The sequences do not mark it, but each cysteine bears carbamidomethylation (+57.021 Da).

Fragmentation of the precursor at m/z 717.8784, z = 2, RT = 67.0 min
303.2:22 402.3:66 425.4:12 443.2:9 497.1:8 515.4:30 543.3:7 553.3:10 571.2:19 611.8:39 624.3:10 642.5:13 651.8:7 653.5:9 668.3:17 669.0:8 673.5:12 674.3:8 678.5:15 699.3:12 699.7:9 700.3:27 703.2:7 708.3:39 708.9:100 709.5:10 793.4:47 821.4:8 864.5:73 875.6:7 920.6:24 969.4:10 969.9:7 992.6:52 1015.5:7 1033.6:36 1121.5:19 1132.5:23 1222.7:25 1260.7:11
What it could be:
  VLTEQADYIVQR | 99%
Modifications: none | Chemical formula: C63H103N17O21 | Monoisotopic mass: 1433.7514 Da | Mass error: -6.4 ppm | Explained intensity: 79% | Cleavages seen: 11 of 11 | From protein: isoleucine--tRNA ligase (AB1Y20_019694, A0AB34JWM9) | Protein positions: 1032-1043 | Measured neutral mass: 1433.742 Da
Annotation: 303.2 -> y2, 402.3 -> y3, 425.4 -> b4-H2O, 443.2 -> b4, 497.1 -> y8++, 515.4 -> y4, 543.3 -> a5, 553.3 -> b5-H2O, 571.2 -> b5, 611.8 -> y10++, 624.3 -> b6-H2O, 642.5 -> b6, 668.3 -> y11++, 678.5 -> y5, 708.9 -> p-H2O++, 793.4 -> y6, 864.5 -> y7, 920.6 -> b8, 992.6 -> y8, 1015.5 -> b9-H2O, 1033.6 -> b9, 1121.5 -> y9, 1132.5 -> b10, 1222.7 -> y10, 1260.7 -> b11

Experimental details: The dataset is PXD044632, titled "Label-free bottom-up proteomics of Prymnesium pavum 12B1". This sample is of Prymnesium parvum origin. Recorded for this sample: strain: 12B1; material: lyophilized cell pellet; extract: tryptic peptides (urea/SDS lysate). Digestion was done with trypsin. Instrument: Orbitrap Fusion (fragmentation by CID). Fragments were measured at unit resolution, so match them within 0.5 m/z.